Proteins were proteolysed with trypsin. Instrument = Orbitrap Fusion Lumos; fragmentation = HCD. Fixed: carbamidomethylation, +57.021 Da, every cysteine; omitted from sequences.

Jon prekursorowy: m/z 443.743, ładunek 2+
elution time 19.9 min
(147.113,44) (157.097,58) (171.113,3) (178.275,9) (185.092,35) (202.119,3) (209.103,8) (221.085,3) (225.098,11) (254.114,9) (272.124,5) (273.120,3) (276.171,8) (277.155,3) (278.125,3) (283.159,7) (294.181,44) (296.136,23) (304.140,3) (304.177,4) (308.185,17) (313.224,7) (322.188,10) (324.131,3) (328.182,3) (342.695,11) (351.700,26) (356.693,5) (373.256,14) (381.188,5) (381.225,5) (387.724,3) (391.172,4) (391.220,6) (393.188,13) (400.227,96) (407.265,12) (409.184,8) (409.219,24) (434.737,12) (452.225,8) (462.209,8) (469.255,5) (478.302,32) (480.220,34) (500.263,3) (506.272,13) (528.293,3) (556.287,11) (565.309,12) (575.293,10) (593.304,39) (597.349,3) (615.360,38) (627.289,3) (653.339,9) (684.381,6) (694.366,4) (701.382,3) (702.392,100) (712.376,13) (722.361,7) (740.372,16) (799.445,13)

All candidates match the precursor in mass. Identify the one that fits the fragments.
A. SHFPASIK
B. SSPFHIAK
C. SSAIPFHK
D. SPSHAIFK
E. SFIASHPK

Pick D, SPSHAIFK.

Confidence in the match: 99%
Labelled peaks: 147.113 (y1) | 294.181 (y2) | 407.265 (y3) | 478.302 (y4) | 615.360 (y5) | 308.185 (y5++) | 702.392 (y6) | 351.700 (y6++) | 799.445 (y7) | 400.227 (y7++) | 185.092 (b2) | 272.124 (b3) | 409.184 (b4) | 480.220 (b5) | 593.304 (b6) | 740.372 (b7) | 276.171 (y2-H2O) | 277.155 (y2-NH3) | 684.381 (y6-H2O) | 342.695 (y6-H2O++) | 391.220 (y7-H2O++) | 254.114 (b3-H2O) | 391.172 (b4-H2O) | 462.209 (b5-H2O) | 575.293 (b6-H2O) | 722.361 (b7-H2O) | 157.097 (a2) | 381.188 (a4) | 452.225 (a5) | 565.309 (a6) | 712.376 (a7) | 434.737 (precursor-H2O++) | 209.103 (internal HA) | 225.098 (internal SH) | 278.125 (internal SHA-H2O) | 296.136 (internal SHA) | 322.188 (internal HAI) | 393.188 (internal PSHA) | 409.219 (internal SHAI) | 469.255 (internal HAIF) | 506.272 (internal PSHAI) | 653.339 (internal PSHAIF)